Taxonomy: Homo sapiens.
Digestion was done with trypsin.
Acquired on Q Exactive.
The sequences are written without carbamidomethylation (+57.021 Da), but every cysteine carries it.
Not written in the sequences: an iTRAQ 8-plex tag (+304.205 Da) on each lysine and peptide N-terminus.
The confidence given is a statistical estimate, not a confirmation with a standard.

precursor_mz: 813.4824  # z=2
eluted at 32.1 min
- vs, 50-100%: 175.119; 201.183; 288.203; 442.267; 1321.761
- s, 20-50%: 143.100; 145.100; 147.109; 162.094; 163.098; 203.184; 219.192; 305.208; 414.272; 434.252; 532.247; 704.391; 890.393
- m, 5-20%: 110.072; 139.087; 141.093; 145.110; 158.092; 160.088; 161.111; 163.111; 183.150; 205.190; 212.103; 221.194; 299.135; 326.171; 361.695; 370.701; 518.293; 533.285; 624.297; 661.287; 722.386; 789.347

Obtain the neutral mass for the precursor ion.
In daltons, 1624.950, from (m/z − 1.00728) × 2.

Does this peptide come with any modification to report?
No modifications to list.

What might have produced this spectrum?
EKIETELR
Estimated confidence: near certain

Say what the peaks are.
[(158.092, "y1-17"), (175.119, "y1"), (288.203, "y2"), (434.252, "b1"), (518.293, "y4"), (1321.761, "b6-17")]

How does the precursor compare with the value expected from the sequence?
The m/z calculates to 813.4877, so the error is -6.6 ppm.

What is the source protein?
14-3-3 protein zeta/delta (YWHAZ, P63104), residues 84 to 91.

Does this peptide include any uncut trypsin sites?
1 missed: after K2.

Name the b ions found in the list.
b1.